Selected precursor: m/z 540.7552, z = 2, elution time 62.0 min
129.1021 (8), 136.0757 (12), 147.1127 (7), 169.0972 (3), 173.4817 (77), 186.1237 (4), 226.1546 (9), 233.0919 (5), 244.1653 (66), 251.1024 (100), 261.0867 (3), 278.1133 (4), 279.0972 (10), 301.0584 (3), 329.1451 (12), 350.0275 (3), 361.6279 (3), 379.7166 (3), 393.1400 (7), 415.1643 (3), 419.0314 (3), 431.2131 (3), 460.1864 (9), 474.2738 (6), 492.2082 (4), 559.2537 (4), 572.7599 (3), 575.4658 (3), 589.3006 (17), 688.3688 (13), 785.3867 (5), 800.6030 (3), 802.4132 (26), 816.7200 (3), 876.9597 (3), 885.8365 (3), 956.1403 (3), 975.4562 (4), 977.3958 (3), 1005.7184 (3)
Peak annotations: 147.11 y(1); 244.17 y(2); 474.27 y(4); 589.30 y(5); 688.37 y(6); 802.41 y(7); 279.10 b(2); 393.14 b(3); 492.21 b(4); 129.10 y(1)-18; 226.15 y(2)-18; 785.39 y(7)-17; 261.09 b(2)-18; 251.10 a(2); 278.11 int YN; 329.15 int NVD; 460.19 int NVDM; 136.08 imm Y
Best hit: DYNVDMVPK
Probability correct: 99%
Monoisotopic mass: 1079.4957 Da
Intensity explained: 69%
Cleavages seen: 6 of 8
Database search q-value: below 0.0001
Protein match: Guanosine nucleotide diphosphate dissociation inhibitor (CHLRE_09g388467v5, A8J146)
Position in protein: 70-78
Species: Chlamydomonas reinhardtii
Observed mass: 1079.496 Da
Order not fixed by the main ion series: D1-Y2, M6-V7

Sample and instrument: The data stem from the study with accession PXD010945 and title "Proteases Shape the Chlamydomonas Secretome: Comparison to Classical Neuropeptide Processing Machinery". The sample was obtained from Chlamydomonas reinhardtii. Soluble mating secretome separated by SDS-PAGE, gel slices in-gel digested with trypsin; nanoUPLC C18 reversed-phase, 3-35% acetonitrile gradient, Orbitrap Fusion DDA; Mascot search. Experimental condition: material: soluble secretome of mating gametes; extract: SDS-PAGE gel slice, tryptic digest. Protease: trypsin. Mass spectrometer Orbitrap Fusion, fragmentation HCD.